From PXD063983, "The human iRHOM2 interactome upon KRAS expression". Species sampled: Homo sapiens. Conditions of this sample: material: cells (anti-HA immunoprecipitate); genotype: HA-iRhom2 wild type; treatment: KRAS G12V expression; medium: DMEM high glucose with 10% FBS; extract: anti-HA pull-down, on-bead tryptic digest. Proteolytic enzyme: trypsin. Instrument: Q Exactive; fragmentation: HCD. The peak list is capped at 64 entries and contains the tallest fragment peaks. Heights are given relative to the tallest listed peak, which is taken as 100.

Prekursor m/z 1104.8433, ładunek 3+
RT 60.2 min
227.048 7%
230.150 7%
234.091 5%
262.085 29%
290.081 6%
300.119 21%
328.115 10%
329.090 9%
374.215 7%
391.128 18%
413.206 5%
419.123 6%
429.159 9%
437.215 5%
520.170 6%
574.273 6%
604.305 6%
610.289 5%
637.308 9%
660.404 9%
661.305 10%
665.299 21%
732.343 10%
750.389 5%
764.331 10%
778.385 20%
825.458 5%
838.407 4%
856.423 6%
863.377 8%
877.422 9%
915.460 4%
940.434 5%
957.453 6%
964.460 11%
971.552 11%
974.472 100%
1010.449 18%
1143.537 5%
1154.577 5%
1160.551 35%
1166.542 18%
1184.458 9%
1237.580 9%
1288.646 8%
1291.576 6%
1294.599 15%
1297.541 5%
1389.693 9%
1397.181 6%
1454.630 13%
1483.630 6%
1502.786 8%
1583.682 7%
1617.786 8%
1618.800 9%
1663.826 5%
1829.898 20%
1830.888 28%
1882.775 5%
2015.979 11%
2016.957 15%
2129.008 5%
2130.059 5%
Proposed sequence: TC[Carbamidomethyl]EEPASSGAH[Carbamidomethyl]IWPDDITKWPIC[Carbamidomethyl]TEQAR (leaning)
Interpreted peaks:
974.472 → y8
1160.551 → y9
262.085 → b2
1830.888 → y15 M+1
1829.898 → y15
391.128 → b3
2015.979 → y16
764.331 → y6
328.115 → PDD internal
1389.693 → y11
877.422 → y7
1184.458 → b11
1618.800 → y13 M+1
1288.646 → y10
1502.786 → y12
1617.786 → y13
374.215 → y3
230.150 → TK internal
419.123 → C[Carbamidomethyl]EE internal
290.081 → C[Carbamidomethyl]E internal
1397.181 → y24^2
520.170 → b4
957.453 → y8-NH3
604.305 → y5
1483.630 → b13
234.091 → a2
1297.541 → b12
1143.537 → y9-NH3
2129.008 → y17
915.460 → y15^2